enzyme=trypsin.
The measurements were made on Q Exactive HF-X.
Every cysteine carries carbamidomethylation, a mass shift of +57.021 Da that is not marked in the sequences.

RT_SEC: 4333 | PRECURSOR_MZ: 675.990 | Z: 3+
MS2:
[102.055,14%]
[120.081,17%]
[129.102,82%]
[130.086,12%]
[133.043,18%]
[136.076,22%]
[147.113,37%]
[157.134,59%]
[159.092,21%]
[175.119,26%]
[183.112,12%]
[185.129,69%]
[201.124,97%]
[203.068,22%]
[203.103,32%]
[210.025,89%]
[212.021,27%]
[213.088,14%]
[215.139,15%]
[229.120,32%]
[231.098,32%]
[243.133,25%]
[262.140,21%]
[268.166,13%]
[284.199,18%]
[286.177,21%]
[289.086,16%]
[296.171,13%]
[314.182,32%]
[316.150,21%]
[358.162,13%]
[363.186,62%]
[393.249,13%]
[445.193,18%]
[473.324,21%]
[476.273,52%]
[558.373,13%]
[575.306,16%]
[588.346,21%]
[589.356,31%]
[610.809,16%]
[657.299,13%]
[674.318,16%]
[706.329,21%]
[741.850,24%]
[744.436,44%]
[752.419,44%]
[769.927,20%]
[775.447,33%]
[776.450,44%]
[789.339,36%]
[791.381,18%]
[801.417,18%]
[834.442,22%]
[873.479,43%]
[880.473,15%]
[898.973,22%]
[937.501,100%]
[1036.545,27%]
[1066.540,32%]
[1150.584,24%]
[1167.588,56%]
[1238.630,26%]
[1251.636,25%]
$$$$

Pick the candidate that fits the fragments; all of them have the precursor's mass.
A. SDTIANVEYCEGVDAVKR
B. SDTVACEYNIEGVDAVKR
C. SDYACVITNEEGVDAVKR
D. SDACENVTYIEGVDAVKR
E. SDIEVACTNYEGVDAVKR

E, namely SDIEVACTNYEGVDAVKR.

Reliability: firm, 99%
Fragment matches:
Imm-E	102.055
Imm-C(cam)	133.043
Imm-Y	136.076
y1	175.119
b2	203.068
b3	316.150
b4	445.193
y4	473.324
y5	588.346
y12 2+	706.329
y13 2+	741.850
y7	744.436
y14 2+	791.381
y8	873.479
y9	1036.545
y10	1150.584
y11	1251.636